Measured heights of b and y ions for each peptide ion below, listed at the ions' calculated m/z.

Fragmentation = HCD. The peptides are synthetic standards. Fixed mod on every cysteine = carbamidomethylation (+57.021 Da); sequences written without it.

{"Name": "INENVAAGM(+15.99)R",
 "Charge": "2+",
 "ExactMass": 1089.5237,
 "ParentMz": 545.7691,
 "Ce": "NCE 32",
 "mzs": [175.119,228.134,322.154,357.177,379.176,450.213,471.220,489.227,521.250,570.288,620.318,641.325,734.361,863.404,977.447],
 "intensities": [4,41,1,13,22,36,11,2,100,8,25,1,38,46,24],
 "annotation": ["y1","b2","y2","b3","y3","y4","b4","y9(2+)","y5","b5","y6","b6","y7","y8","y9"]}

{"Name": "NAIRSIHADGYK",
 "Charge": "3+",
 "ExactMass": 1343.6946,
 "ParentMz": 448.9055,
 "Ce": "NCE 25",
 "mzs": [147.113,186.087,271.656,299.171,310.176,345.664,367.198,396.727,432.246,482.225,489.759,518.270,523.773,542.305,553.262,580.315,599.802,615.833,655.389,690.321,792.448],
 "intensities": [28,15,2,4,4,45,32,55,13,19,40,66,15,11,68,100,26,58,51,21,4],
 "annotation": ["y1","b2","b5(2+)","b3","y2","y6(2+)","y3","b7(2+)","b8(2+)","y4","b9(2+)","b10(2+)","y9(2+)","b5","y5","y10(2+)","b11(2+)","y11(2+)","b6","y6","b7"]}

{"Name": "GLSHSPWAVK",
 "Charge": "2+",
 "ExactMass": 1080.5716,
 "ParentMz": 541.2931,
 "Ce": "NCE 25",
 "mzs": [147.113,171.113,246.181,258.145,317.218,383.188,395.204,412.724,418.706,456.240,468.240,482.236,503.298,512.782,579.289,600.350,687.382,765.368,824.441,836.405,911.473,935.473],
 "intensities": [34,11,16,6,8,1,14,43,10,100,4,21,2,7,1,25,45,8,16,25,20,26],
 "annotation": ["y1","b2","y2","b3","y3","b7(2+)","b4","y7(2+)","b8(2+)","y8(2+)","b9(2+)","b5","y4","y9(2+)","b6","y5","y6","b7","y7","b8","y8","b9"]}

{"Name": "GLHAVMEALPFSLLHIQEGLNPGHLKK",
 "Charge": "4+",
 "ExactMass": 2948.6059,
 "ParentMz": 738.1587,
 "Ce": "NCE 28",
 "mzs": [147.113,171.113,275.208,308.172,340.216,369.684,379.209,388.292,397.238,405.202,461.744,478.277,482.290,510.271,525.351,595.344,609.318,610.841,644.367,667.383,676.718,679.425,735.912,792.454,793.468,809.397,848.996,892.513,922.482,963.573,966.047,1014.573,1022.538,1071.115,1092.616,1106.634,1166.603,1220.675,1236.675,1333.759,1470.818,1583.902],
 "intensities": [10,4,6,14,7,4,17,4,3,19,4,20,3,2,3,2,11,2,2,6,63,26,12,10,12,96,6,24,33,6,20,100,5,3,4,3,2,6,2,5,4,1],
 "annotation": ["y1","b2","y2","b3","y6(2+)","b7(2+)","b4","y3","y7(2+)","b8(2+)","b9(2+)","b5","y9(2+)","b10(2+)","y4","y16(3+)","b6","y11(2+)","y17(3+)","y12(2+)","y18(3+)","y6","y13(2+)","y14(2+)","y7","b8","y15(2+)","y16(2+)","b9","y9","y17(2+)","y18(2+)","b19(2+)","y19(2+)","y10","y20(2+)","b11","y11","y22(2+)","y12","y13","y14"]}